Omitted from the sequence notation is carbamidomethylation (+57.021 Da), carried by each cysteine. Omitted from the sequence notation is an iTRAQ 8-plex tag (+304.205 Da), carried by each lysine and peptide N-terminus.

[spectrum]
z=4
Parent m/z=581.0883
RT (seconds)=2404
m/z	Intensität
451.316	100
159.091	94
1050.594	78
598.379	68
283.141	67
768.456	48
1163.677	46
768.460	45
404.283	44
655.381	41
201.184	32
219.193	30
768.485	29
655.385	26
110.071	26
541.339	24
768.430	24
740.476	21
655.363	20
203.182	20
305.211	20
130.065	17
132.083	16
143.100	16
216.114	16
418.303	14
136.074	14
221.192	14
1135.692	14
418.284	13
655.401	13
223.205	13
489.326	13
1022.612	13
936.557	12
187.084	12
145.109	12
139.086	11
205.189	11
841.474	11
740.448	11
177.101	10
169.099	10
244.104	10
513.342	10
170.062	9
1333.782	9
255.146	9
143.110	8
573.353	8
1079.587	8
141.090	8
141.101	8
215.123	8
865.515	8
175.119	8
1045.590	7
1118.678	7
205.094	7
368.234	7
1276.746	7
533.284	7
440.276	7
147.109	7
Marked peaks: 451.316 = y1, 159.091 = immonium W, 1050.594 = b7, 598.379 = y2, 283.141 = int(PAN), 1163.677 = b8, 768.460 = b4, 404.283 = b1, 655.381 = b3, 110.071 = immonium H, 541.339 = b2, 305.211 = cleaved tag, 936.557 = b6, 841.474 = y4, 513.342 = a2, 1333.782 = b10, 865.515 = b5, 1045.590 = y6, 1276.746 = b9
Possible sequences:
- VHNLPANLIGFGWFK: 99%
Modified residues: only the fixed ones; Chemical formula: C98[13C]14H169N27[15N]2O24; Monoisotopic mass: 2320.3306 Da; Mass error: -2.8 ppm; Share of listed intensity explained: 53%; Bond coverage: 13 of 14; Observed mass: 2320.324 Da; Residues whose order the peaks leave open: G12-W13

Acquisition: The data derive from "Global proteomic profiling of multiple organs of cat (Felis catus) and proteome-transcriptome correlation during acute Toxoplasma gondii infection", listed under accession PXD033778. Species: Felis catus. Conditions of this sample: time: 7 days post-infection. The proteins underwent trypsin digestion. Instrument = TripleTOF 5600.